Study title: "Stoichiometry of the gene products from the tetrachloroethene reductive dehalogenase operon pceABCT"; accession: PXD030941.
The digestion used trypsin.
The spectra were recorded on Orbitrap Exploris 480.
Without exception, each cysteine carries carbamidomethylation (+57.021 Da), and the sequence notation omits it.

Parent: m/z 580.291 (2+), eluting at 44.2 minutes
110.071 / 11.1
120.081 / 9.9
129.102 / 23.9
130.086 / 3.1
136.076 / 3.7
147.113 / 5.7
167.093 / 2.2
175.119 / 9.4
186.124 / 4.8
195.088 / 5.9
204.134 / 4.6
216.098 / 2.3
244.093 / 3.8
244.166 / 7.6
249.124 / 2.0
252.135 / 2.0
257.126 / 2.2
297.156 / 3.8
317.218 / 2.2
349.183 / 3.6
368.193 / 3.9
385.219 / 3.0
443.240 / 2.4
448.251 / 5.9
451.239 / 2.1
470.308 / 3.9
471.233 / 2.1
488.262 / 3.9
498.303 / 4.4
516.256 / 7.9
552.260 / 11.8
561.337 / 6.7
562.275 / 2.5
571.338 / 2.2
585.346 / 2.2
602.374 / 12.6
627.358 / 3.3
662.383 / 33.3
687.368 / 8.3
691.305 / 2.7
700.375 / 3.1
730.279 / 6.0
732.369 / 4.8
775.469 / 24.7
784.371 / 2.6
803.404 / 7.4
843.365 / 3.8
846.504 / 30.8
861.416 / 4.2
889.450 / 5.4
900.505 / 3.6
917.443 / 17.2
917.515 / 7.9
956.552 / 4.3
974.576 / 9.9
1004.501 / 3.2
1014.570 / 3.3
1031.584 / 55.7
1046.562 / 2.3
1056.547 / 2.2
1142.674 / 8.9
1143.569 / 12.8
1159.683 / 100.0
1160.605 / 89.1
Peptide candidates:
1) GHEDYQIIGK (85%)
2) HGEDYQIIGK (5%)
Formula: C51H78N14O17
Theoretical neutral mass: 1158.5669 Da
Intensity explained: 11%
Bonds covered: 5 of 9
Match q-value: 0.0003
Identified fragments under the best match:
110.071 / 11.1 [imm H]
120.081 / 9.9 [unknown]
129.102 / 23.9 [y1-18]
130.086 / 3.1 [y1-17]
136.076 / 3.7 [imm Y]
147.113 / 5.7 [y1]
167.093 / 2.2 [a2]
175.119 / 9.4 [unknown]
186.124 / 4.8 [unknown]
195.088 / 5.9 [b2]
204.134 / 4.6 [y2]
216.098 / 2.3 [unknown]
244.093 / 3.8 [unknown]
244.166 / 7.6 [unknown]
249.124 / 2.0 [unknown]
252.135 / 2.0 [unknown]
257.126 / 2.2 [unknown]
297.156 / 3.8 [unknown]
317.218 / 2.2 [y3]
349.183 / 3.6 [unknown]
368.193 / 3.9 [unknown]
385.219 / 3.0 [unknown]
443.240 / 2.4 [unknown]
448.251 / 5.9 [unknown]
451.239 / 2.1 [unknown]
470.308 / 3.9 [unknown]
471.233 / 2.1 [unknown]
488.262 / 3.9 [unknown]
498.303 / 4.4 [unknown]
516.256 / 7.9 [unknown]
552.260 / 11.8 [unknown]
561.337 / 6.7 [unknown]
562.275 / 2.5 [unknown]
571.338 / 2.2 [unknown]
585.346 / 2.2 [unknown]
602.374 / 12.6 [unknown]
627.358 / 3.3 [unknown]
662.383 / 33.3 [unknown]
687.368 / 8.3 [unknown]
691.305 / 2.7 [unknown]
700.375 / 3.1 [unknown]
730.279 / 6.0 [b6]
732.369 / 4.8 [unknown]
775.469 / 24.7 [unknown]
784.371 / 2.6 [unknown]
803.404 / 7.4 [unknown]
843.365 / 3.8 [b7]
846.504 / 30.8 [unknown]
861.416 / 4.2 [unknown]
889.450 / 5.4 [unknown]
900.505 / 3.6 [unknown]
917.443 / 17.2 [unknown]
917.515 / 7.9 [unknown]
956.552 / 4.3 [unknown]
974.576 / 9.9 [unknown]
1004.501 / 3.2 [unknown]
1014.570 / 3.3 [unknown]
1031.584 / 55.7 [unknown]
1046.562 / 2.3 [unknown]
1056.547 / 2.2 [unknown]
1142.674 / 8.9 [unknown]
1143.569 / 12.8 [unknown]
1159.683 / 100.0 [unknown]
1160.605 / 89.1 [unknown]
Probably co-isolated: KGQAITLVSSR (2+, m/z 580.34): y1 = 175.119; b2 = 186.124; y3 = 349.183; b4 = 385.219; y4 = 448.251; b5 = 498.303; y5 = 561.337; y6 = 662.383; y7 = 775.469; y8 = 846.504; y10 = 1031.584